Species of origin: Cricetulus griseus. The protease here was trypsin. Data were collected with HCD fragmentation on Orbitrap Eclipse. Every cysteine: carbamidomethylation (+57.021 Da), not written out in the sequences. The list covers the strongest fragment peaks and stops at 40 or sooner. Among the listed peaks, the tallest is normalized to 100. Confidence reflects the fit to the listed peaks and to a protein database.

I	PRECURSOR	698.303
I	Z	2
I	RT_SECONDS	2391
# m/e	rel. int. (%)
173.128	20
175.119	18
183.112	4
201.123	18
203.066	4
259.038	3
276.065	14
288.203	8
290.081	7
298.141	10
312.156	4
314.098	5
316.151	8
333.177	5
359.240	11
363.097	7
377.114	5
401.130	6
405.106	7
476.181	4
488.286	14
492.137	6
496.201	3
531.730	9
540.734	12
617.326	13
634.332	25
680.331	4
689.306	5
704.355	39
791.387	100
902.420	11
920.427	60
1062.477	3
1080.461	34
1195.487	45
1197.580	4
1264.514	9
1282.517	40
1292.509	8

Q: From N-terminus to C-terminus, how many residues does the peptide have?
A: 12 residues.

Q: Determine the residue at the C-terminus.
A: R, that is, arginine.

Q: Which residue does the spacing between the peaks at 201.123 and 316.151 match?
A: Taking the difference yields 115.028, in agreement with aspartate (D), residue mass 115.027.

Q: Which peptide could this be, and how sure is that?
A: LSDCESSEEAIR
Conf.: confident

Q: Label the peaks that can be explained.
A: y7 (791.387) | y8 (920.427) | y10 (1195.487) | y11 (1282.517) | y6 (704.355) | y9 (1080.461) | a2 (173.128) | y1 (175.119) | b2 (201.123) | int DC (276.065) | y4 (488.286) | y5 (617.326) | y9++ (540.734) | y3 (359.240) | y8-H2O (902.420) | b3-H2O (298.141) | y11-H2O (1264.514) | y9-H2O++ (531.730) | y2 (288.203) | b3 (316.151) | int SDC (363.097) | int DCE (405.106) | int CE (290.081) | int SDCE (492.137) | p-H2O++ (689.306) | int CES (377.114) | b2-H2O (183.112) | b4 (476.181) | int SD (203.066)

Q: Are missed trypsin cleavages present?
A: Missed cleavages: none.

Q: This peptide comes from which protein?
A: Superkiller complex protein 3 (Ttc37, G3H761), residues 363 to 374; the same sequence is also encoded elsewhere (other genes: 1).

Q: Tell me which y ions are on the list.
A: y1, y2, y3, y4, y5, y6, y7, y8, y9, y10 and y11.